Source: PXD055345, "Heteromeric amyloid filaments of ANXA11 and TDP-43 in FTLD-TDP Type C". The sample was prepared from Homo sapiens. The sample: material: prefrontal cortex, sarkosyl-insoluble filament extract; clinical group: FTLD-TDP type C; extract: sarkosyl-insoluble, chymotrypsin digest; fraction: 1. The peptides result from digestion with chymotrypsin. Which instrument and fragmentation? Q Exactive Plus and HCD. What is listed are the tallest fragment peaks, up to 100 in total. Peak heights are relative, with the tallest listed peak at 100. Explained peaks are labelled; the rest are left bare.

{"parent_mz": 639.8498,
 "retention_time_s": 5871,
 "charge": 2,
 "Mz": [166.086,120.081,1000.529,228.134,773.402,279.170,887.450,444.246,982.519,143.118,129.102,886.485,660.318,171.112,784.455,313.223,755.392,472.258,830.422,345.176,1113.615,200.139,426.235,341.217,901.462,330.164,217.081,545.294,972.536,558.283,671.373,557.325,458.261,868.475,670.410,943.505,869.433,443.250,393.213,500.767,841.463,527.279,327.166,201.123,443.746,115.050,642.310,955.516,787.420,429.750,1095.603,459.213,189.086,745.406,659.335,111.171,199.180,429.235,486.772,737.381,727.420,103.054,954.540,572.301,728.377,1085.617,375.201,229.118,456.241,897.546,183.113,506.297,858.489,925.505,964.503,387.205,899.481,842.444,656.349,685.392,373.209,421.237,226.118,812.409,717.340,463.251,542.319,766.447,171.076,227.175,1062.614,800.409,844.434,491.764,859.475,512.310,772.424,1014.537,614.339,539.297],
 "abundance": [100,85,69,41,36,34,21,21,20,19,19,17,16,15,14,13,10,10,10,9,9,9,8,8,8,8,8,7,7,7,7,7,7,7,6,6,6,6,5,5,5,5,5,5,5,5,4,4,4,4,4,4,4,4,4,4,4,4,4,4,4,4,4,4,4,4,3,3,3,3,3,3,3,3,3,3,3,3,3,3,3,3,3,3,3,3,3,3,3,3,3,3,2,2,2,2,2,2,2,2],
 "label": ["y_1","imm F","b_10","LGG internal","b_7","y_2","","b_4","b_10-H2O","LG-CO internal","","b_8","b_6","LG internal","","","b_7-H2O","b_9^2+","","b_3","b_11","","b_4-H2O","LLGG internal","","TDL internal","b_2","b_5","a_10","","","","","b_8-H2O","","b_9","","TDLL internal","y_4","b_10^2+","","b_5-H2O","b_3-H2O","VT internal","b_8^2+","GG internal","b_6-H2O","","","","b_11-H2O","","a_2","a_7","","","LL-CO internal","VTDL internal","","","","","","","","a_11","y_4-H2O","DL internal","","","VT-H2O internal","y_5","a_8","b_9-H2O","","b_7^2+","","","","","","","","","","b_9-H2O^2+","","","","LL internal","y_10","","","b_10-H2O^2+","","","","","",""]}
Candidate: TDKVTDLLGGLF - 99%
Bond coverage: 10 of 11
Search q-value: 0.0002
Protein: Mitochondrial import inner membrane translocase subunit TIM44 (TIMM44, O43615)
Residues: 280-291
Stretches of unproven order: T1-D2